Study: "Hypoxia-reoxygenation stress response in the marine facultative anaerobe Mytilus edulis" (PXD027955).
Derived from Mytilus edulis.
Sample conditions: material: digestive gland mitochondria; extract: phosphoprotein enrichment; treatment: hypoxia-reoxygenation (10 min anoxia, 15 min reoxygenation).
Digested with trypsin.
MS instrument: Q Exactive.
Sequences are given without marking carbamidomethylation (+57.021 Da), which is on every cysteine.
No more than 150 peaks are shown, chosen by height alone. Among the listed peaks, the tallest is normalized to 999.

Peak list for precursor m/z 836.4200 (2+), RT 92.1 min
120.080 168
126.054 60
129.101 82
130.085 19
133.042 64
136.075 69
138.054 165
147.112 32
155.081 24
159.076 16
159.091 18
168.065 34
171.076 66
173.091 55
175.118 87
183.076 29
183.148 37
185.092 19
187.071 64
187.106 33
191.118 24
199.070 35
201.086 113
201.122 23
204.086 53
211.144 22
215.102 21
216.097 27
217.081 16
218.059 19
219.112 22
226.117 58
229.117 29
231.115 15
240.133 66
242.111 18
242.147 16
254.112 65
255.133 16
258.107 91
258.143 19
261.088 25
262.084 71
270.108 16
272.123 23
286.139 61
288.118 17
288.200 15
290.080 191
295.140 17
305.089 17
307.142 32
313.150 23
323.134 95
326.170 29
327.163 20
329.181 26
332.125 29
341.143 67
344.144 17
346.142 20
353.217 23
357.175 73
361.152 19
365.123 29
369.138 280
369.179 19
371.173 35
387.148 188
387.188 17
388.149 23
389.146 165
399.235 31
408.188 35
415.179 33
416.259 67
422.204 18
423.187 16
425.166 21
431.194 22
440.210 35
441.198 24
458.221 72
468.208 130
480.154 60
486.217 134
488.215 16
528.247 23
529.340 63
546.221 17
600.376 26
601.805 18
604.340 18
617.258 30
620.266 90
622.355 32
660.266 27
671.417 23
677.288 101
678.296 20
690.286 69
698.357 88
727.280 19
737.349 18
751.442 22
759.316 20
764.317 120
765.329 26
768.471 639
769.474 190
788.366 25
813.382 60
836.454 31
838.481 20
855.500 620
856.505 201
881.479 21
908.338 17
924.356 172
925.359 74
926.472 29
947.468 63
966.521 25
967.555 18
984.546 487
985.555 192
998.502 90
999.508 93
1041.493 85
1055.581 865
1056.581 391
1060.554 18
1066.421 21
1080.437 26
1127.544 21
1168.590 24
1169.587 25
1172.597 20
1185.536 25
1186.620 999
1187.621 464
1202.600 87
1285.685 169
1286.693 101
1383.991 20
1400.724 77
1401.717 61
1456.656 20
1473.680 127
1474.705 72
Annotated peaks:
1186.62,y11
1055.58,y10
768.47,y7
855.50,y8
984.55,y9
1187.62,y11 M+1
1056.58,y10 M+1
369.14,b4-H2O
856.51,y8 M+1
985.56,y9 M+1
769.47,y7 M+1
387.15,b4
1285.69,y12
486.22,b5
468.21,b5-H2O
201.09,b2
1286.69,y12 M+1
258.11,int(AAD)
175.12,y1
1400.72,y13
357.18,int(AADV)
458.22,a5
416.26,y3
240.13,int(PAA)
254.11,b3-H2O
187.07,int(AD)
529.34,y4
286.14,int(ADV)
1401.72,y13 M+1
173.09,a2
199.07,int(ES-H2O)
187.11,int(DV-CO)
399.24,y3-NH3
617.26,b6
332.13,int(MAE)
183.08,b2-H2O
600.38,y5
966.52,y9-H2O
1169.59,y11-NH3
272.12,b3
353.22,int(PAAI)
671.42,y6
388.15,b4 M+1
751.44,y7-NH3
431.19,int(VMAE)
215.10,int(DV)
838.48,y8-NH3
346.14,int(DVM)
327.16,int(SPAA)
185.09,int(SP)
288.12,int(AES)
159.08,int(AD-CO)
217.08,int(ES)
242.15,int(IQ)
270.11,int(AES-H2O)
288.20,y2
231.12,int(VM)
Assignment: EAADVMAESPAAIQLR [very high, 99%]
Modifications: none; Mass error: -2.6 ppm; Share of listed intensity explained: 64%; Precursor neutral mass: 1670.825 Da; Residues whose order the peaks leave open: E1-A2